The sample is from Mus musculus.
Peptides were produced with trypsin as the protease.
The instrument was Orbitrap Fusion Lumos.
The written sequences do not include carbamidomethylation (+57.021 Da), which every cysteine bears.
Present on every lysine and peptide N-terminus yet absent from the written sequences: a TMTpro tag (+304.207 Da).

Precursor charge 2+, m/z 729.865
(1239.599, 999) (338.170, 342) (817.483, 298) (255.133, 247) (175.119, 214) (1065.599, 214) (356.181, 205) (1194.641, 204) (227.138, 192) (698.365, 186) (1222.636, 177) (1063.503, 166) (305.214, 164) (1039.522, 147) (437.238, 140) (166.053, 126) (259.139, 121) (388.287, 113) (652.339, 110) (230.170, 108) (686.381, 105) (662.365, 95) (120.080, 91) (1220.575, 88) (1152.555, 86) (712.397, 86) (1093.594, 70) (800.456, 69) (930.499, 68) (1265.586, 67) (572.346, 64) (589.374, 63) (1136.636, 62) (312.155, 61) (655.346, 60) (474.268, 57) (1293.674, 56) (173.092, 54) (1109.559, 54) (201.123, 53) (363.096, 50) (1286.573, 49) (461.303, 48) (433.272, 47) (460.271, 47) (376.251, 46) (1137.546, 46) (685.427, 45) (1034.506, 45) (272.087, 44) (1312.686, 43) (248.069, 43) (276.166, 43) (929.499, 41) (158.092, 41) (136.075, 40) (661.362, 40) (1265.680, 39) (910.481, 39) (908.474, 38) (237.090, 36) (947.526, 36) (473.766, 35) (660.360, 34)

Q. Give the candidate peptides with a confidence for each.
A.
- QRIDEFEAM(+15.99) | fairly confident

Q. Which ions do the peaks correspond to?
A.
Imm-F	120.080
y1	166.053
y2-CH4SO	173.092
y2	237.090
cleaved tag	305.214
b1	433.272
b5²⁺	473.766
b2-NH3	572.346
b2	589.374
b3-NH3	685.427
b4-NH3	800.456
b4	817.483
b5-NH3	929.499
a6	1065.599
b6	1093.594
a7	1194.641
b7	1222.636
a8	1265.680
b8	1293.674

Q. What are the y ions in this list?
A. y1 and y2.

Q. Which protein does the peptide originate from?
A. Ezrin (Ezr, P26040), residues 578 to 586; it is shared, with other genes numbering 1.

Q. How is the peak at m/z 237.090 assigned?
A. Peak at m/z 237.090, assigned y2: the last 2 residues (AM), charge 1+.

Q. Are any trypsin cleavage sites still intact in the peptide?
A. 1 missed, following R2.